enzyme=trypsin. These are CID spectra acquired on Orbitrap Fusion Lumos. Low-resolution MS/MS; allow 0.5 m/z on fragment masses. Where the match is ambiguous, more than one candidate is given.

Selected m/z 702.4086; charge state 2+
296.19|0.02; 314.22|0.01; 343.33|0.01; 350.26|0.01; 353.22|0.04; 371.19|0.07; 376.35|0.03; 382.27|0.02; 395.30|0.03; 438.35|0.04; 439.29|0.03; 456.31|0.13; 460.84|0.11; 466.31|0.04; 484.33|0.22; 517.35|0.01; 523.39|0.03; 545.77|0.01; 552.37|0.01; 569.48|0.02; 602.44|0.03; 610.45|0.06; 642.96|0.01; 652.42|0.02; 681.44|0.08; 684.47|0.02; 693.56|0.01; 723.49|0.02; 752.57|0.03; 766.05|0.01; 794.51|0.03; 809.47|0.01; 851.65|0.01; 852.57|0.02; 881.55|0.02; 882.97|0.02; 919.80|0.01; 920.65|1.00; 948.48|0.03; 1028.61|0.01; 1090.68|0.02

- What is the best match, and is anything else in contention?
  EALGIPAAASFK[TMT6plex], probability 99%

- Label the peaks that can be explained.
  - y7, 920.65
- b5, 484.33
- a5, 456.31
- y7²⁺, 460.84
- y4, 681.44
- b4, 371.19
- y3, 610.45
- b4-H2O, 353.22
- b5-H2O, 466.31
- y1, 376.35
- y2, 523.39
- y10²⁺, 602.44
- y5, 752.57
- b9, 794.51
- b7, 652.42
- b3-H2O, 296.19
- b8, 723.49
- b10, 881.55
- b11, 1028.61